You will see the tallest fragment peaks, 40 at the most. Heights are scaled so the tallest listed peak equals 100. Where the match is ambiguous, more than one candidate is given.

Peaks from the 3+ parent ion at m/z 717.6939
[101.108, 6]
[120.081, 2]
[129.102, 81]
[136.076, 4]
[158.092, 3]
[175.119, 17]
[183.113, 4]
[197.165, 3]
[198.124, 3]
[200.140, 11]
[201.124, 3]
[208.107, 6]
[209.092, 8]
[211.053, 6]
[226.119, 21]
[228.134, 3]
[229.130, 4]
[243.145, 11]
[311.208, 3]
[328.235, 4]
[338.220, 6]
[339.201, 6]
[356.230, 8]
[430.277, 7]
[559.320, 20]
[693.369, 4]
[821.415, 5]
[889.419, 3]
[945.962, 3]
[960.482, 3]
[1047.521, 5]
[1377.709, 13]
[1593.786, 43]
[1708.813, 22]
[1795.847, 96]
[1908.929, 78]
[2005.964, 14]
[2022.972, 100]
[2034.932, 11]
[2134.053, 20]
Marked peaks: y1 = 175.12; y4 = 430.28; y5 = 559.32; y7 = 821.42; y12 = 1377.71; y14 = 1593.79; y15 = 1708.81; y16 = 1795.85; y17 = 1908.93; y18 = 2022.97; b2 = 243.15; b3 = 356.23; y1-NH3 = 158.09; y2-NH3 = 229.13; y8-NH3 = 960.48; y9-NH3 = 1047.52; y16-H2O 2+ = 889.42; y17-H2O 2+ = 945.96; b2-NH3 = 226.12; b3-H2O = 338.22; b3-NH3 = 339.20; a1 = 101.11; a3 = 328.24; IS-H2O internal = 183.11; NI-CO internal = 200.14; IS internal = 201.12; NI internal = 228.13; imm F = 120.08
Proposed sequence: KNISDSEAE[Methyl]VSRFDEAIAR 0.70 or KNISDSE[Methyl]AEVSRFDEAIAR 0.10
Too few site-determining ions to place the modification firmly.
Measured neutral mass: 2150.060 Da

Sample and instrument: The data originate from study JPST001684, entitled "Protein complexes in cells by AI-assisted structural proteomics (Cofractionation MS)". Biological source: Bacillus subtilis subsp. subtilis str. 168. Experimental condition: strain: 168. The proteins were cleaved with trypsin. Instrument for these spectra: Q Exactive.